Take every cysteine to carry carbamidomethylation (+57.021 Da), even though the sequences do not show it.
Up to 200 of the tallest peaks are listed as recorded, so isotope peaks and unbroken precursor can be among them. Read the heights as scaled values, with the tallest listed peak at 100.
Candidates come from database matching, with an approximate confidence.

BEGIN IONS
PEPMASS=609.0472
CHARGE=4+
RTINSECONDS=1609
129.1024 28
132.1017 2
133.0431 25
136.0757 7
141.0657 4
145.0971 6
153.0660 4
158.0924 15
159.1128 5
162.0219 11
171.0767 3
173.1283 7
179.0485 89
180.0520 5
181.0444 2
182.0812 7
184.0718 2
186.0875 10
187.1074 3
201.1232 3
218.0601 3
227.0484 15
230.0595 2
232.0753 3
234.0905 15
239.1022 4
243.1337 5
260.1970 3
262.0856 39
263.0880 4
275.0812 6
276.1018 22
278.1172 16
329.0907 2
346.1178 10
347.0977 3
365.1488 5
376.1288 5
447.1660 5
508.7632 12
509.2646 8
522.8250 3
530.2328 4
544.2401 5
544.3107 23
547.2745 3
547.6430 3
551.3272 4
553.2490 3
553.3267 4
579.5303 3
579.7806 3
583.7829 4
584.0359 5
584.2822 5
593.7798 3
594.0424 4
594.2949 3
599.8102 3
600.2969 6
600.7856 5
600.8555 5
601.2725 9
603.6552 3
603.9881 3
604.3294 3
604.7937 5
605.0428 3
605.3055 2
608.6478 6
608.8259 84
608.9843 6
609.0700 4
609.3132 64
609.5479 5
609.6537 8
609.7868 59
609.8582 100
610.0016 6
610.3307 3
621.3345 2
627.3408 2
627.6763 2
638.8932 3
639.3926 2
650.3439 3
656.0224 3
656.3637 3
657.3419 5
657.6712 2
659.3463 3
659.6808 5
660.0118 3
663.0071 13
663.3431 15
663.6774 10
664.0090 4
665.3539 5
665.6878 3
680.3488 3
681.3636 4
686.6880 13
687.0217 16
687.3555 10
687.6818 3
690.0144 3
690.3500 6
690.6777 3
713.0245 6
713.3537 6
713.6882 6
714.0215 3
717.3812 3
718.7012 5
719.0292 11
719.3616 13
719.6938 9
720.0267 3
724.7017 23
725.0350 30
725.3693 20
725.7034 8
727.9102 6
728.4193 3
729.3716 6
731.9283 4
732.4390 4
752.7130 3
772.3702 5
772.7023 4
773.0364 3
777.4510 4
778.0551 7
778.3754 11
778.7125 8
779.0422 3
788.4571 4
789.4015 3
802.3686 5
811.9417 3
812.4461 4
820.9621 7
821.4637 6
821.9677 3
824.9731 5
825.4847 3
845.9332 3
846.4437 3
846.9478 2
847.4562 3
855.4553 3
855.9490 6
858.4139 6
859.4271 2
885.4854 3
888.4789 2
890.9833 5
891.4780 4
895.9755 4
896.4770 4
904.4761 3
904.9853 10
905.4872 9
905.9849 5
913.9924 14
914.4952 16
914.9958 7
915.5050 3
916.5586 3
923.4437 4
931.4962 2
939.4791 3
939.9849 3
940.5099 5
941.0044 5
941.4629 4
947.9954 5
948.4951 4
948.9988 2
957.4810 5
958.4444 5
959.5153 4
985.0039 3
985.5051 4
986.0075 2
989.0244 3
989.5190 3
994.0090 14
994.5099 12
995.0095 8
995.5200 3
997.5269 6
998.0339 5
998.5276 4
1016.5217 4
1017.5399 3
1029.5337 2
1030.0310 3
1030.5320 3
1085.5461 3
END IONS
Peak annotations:
  179.0485 y(1)
  278.1172 y(2)
  365.1488 y(3)
  601.2725 y(5)
  729.3716 y(6)
  858.4139 y(7)
  957.4810 y(8)
  1085.5461 y(9)
  599.8102 y(10)++
  727.9102 y(12)++
  777.4510 y(13)++
  820.9621 y(14)++
  547.6430 y(14)+++
  885.4854 y(15)++
  913.9924 y(16)++
  994.0090 y(17)++
  663.0071 y(17)+++
  1029.5337 y(18)++
  686.6880 y(18)+++
  724.7017 y(19)+++
  583.7829 y(20)++++
  262.0856 b(2)
  376.1288 b(3)
  447.1660 b(4)
  690.3500 b(18)+++
  939.4791 y(8)-H2O
  812.4461 y(14)-NH3++
  904.9853 y(16)-H2O++
  985.0039 y(17)-H2O++
  234.0905 a(2)
  604.7937 prec-NH3++++
  158.0924 int(NA-CO)
  159.1128 int(SV-CO)
  186.0875 int(NA)
  187.1074 int(SV)
  218.0601 int(CG)
  232.0753 int(AC)
  275.0812 int(CN)
  346.1178 int(CNA)
  133.0431 imm C(cam)
  180.0520 y(1) iso1
  263.0880 b(2) iso1
  584.0359 y(20)++++ iso1
  584.2822 y(20)++++ iso2
  605.0428 prec-NH3++++ iso1
  663.3431 y(17)+++ iso1
  663.6774 y(17)+++ iso2
  664.0090 y(17)+++ iso3
  687.0217 y(18)+++ iso1
  687.3555 y(18)+++ iso2
  725.0350 y(19)+++ iso1
  725.3693 y(19)+++ iso2
  725.7034 y(19)+++ iso3
  821.4637 y(14)++ iso1
  821.9677 y(14)++ iso2
  905.4872 y(16)-H2O++ iso1
  905.9849 y(16)-H2O++ iso2
  914.4952 y(16)++ iso1
  914.9958 y(16)++ iso2
  915.5050 y(16)++ iso3
  985.5051 y(17)-H2O++ iso1
  986.0075 y(17)-H2O++ iso2
  994.5099 y(17)++ iso1
  995.0095 y(17)++ iso2
  995.5200 y(17)++ iso3
  1030.0310 y(18)++ iso1
  1030.5320 y(18)++ iso2
Ranked matches:
* TCNACGESVKKIQVEKHVSVC - 99%
Elemental formula: C99H169N31O34S3
Theoretical neutral mass: 2432.1610 Da
Precursor mass error: -0.6 ppm
Intensity explained: 41%
Bond coverage: 18 of 20
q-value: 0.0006
Protein: Cell growth-regulating nucleolar protein (LYAR, Q9NX58)
Protein positions: 5-25
Taxon: Homo sapiens
Precursor neutral mass: 2432.160 Da

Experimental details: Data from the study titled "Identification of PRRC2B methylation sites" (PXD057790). Species sampled: Homo sapiens. For digestion, chymotrypsin was used. Tandem mass spectra were obtained on Q Exactive by means of HCD fragmentation.